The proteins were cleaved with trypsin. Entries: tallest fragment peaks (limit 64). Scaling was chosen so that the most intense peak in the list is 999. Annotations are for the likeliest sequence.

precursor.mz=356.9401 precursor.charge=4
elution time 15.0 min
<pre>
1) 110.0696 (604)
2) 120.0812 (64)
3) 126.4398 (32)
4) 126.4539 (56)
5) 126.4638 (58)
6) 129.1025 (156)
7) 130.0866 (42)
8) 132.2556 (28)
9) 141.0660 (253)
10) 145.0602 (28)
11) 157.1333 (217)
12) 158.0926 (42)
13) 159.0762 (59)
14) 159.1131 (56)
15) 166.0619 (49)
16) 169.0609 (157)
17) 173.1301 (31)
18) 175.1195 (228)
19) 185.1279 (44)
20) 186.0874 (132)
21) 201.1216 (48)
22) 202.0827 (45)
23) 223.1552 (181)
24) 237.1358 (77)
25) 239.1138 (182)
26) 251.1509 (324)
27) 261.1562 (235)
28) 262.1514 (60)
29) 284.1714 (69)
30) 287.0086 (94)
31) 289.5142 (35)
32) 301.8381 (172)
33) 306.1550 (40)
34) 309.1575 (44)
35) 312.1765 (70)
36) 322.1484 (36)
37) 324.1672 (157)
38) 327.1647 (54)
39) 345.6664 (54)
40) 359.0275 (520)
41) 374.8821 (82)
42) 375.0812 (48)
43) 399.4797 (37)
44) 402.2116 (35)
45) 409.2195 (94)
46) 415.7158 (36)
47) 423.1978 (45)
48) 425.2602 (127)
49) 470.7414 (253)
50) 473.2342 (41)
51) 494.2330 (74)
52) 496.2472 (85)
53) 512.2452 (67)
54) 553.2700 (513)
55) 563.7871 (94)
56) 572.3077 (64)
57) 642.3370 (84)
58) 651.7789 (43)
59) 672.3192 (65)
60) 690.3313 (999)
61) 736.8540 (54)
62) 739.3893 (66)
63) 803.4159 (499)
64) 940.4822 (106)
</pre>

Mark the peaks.
690.3313 y6; 110.0696 immonium H; 553.2700 y5; 803.4159 y7; 251.1509 HL internal; 470.7414 y8 2+; 175.1195 y1; 157.1333 a2; 223.1552 HL-CO internal; 324.1672 SVH internal; 186.0874 AN internal; 940.4822 y8; 409.2195 y3; 563.7871 y10 2+; 496.2472 y4; 237.1358 VH internal; 672.3192 y6-H2O; 120.0812 immonium F; 262.1514 y2; 345.6664 y6 2+; 202.0827 NS internal; 185.1279 b2; 158.0926 y1-NH3; 306.1550 SVH-H2O internal; 402.2116 y7 2+; 145.0602 GS internal

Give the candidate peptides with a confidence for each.
LANSVHLHGSFSR (confident)

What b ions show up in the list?
b2.